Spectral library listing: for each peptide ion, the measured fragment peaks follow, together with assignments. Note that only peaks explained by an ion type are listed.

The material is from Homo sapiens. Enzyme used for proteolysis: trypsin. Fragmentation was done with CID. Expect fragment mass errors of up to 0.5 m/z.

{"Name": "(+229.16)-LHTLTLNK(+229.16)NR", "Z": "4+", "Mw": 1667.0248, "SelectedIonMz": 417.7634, "Mz": [343.39,380.94,413.54,437.45,454.84,480.37,487.84,544.54,595.11], "y": [3,9,100,15,10,13,51,17,9], "ion": ["b1","y4++","precursor-H2O++++","y5++","b6++","b2","y6++","y7++","y8++"]}
Conf.: near certain

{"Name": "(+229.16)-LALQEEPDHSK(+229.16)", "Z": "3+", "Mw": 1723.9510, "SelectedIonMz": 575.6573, "Mz": [300.80,376.31,406.92,463.29,471.51,527.36,563.70,569.80,600.34,631.72,655.43,675.44,784.47,785.54,812.48,813.49,913.56,914.53,1125.70], "y": [47,60,42,64,16,26,35,74,23,23,19,21,100,38,26,16,83,41,22], "ion": ["y3++","y1","y5++","y2","y6++","b3","b8++","precursor-H2O+++","y3","b9++","b4","b10++","b5","b5 M+1","y5","y5 M+1","b6","b6 M+1","b8"]}
Conf.: near certain